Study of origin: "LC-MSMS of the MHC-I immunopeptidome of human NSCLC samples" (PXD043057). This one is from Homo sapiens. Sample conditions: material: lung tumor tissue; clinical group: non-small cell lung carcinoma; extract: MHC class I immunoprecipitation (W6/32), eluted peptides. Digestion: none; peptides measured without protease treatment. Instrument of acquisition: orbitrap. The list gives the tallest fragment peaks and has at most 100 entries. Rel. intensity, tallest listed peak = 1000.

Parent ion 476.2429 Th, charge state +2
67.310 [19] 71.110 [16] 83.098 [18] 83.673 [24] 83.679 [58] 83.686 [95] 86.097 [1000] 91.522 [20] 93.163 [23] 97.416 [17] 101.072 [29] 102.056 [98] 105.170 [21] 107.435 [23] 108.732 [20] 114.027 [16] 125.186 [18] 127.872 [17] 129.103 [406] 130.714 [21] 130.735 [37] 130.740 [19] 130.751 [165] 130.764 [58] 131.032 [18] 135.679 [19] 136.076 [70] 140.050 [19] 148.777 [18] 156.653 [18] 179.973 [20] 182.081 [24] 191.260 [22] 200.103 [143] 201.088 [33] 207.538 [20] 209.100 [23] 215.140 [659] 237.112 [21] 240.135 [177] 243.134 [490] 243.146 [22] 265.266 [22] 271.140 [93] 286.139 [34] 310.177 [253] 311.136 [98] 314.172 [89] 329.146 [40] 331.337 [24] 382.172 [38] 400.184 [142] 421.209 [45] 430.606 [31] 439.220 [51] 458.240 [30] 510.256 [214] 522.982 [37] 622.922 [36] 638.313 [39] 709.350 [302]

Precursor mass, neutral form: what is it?
The expression (m/z − 1.00728) × 2 evaluates to 950.471 Da.

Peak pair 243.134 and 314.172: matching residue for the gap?
That is a gap of 71.038, so it matches alanine (A) (residue mass 71.037).

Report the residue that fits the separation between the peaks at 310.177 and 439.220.
The observed gap, 129.043, agrees with the residue mass of glutamate (E), 129.043.

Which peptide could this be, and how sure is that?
{"LEAQAEKY": "almost certain, 99%"}

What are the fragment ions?
m/z 86.097: imm. L/I
m/z 215.140: a2+
m/z 243.134: b2+
m/z 709.350: y6+
m/z 310.177: y2+
m/z 510.256: y4+
m/z 200.103: int(AQ)
m/z 400.184: int(EAQA)
m/z 311.136: int(EAQ-H2O)
m/z 102.056: imm. E
m/z 271.140: int(AQA)
m/z 314.172: b3+
m/z 136.076: imm. Y
m/z 439.220: y3+
m/z 421.209: y3-H2O+
m/z 329.146: int(EAQ)
m/z 638.313: y5+
m/z 201.088: int(EA)
m/z 101.072: imm. Q
m/z 182.081: y1+

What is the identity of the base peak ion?
m/z 86.097: imm. L/I, the immonium ion of leucine or isoleucine.

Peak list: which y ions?
y1, y2, y3, y4, y5 and y6.

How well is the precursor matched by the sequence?
Against the calculated m/z of 476.2427, the error is +0.4 ppm.